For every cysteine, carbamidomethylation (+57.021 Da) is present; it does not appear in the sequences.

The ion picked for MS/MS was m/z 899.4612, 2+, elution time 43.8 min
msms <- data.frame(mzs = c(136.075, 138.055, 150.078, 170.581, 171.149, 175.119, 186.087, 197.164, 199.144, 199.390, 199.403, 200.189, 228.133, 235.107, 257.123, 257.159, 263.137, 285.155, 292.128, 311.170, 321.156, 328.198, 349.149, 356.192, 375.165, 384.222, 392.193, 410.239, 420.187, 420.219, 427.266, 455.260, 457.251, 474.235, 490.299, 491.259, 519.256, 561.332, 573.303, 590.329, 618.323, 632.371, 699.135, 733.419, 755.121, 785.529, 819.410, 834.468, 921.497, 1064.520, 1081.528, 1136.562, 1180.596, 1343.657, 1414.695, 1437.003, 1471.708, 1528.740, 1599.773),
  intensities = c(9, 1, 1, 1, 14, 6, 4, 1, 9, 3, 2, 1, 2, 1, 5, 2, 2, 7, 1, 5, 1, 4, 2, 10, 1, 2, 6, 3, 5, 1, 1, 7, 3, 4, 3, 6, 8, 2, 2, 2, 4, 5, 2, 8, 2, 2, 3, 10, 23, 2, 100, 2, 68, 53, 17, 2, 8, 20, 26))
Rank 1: VVAGGAYVCSTTAATTIR
ID confidence: firm
Could also be: none in contention
Matched intensity: 83%
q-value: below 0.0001
Explained peaks:
175.12: y1
490.30: y4
561.33: y5
632.37: y6
733.42: y7
834.47: y8
921.50: y9
1081.53: y10
1180.60: y11
1343.66: y12
1414.70: y13
1471.71: y14
1528.74: y15
1599.77: y16
199.14: b2
384.22: b5
455.26: b6
618.32: b7
171.15: a2
427.27: a6
590.33: a7
186.09: internal AGG
228.13: internal VAG
235.11: internal AY
257.12: internal AGGA
263.14: internal YV
285.16: internal VAGG
292.13: internal GAY
349.15: internal GGAY
136.08: imm. Y

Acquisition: In terms of species, the sample is from Schistosoma mansoni. Sample conditions: material: esophageal fragment of adult worm; time: adult, 45 days after mouse infection. The protein sample was treated with trypsin for digestion. Note that the instrument was Q Exactive HF.